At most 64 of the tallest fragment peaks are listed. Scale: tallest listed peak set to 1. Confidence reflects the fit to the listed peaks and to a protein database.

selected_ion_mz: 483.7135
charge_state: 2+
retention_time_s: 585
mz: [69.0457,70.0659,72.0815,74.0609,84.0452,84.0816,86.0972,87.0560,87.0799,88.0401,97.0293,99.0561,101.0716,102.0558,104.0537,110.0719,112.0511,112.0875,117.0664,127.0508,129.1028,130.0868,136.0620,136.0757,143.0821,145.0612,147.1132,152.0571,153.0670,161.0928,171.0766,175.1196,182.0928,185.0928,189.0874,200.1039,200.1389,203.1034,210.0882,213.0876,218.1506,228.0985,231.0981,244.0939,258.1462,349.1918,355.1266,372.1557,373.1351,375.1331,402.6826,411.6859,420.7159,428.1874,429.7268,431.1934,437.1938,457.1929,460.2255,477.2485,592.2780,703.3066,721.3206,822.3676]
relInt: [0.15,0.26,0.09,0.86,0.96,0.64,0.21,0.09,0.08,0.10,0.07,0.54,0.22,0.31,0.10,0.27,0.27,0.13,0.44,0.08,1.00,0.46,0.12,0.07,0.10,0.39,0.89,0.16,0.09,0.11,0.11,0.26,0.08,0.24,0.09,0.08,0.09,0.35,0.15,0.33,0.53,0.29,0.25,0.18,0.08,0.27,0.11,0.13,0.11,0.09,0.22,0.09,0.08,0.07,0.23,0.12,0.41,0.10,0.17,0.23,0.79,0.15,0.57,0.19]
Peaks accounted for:
ion	m/z
y1 +K	147.1132
y2 +A	218.1506
y3 +M	349.1918
y4 +Q	477.2485
y5 +D	592.2780
y6 +E	721.3206
y7 +T	822.3676
y7²⁺	411.6859
b2 +GS	145.0612
y1-H2O	129.1028
y1-NH3	130.0868
y2-H2O	200.1389
y4-NH3	460.2255
y6-H2O	703.3066
y7-H2O²⁺	402.6826
b2-H2O	127.0508
b3-H2O	228.0985
a2	117.0664
int. EDQ-H2O	355.1266
int. EDQ	373.1351
int. DQM	375.1331
immonium T	74.0609
immonium E-H2O	84.0452
immonium K-NH3	84.0816
immonium D	88.0401
immonium Q	101.0716
immonium E	102.0558
immonium M	104.0537
Leading candidate: GSTEDQMAK
Probability: 99%
Could also be: none close
Modifications: none
Theoretical neutral mass: 965.4124 Da
Precursor mass error: +0.0 ppm
Explained intensity: 63%
Backbone bonds with an ion: 7 of 8
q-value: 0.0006
Order not shown by the fragments: G1-S2

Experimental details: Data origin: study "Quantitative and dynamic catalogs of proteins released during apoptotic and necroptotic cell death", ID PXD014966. The origin of the sample is Homo sapiens. The proteins were cleaved with trypsin. The spectra were recorded with HCD fragmentation.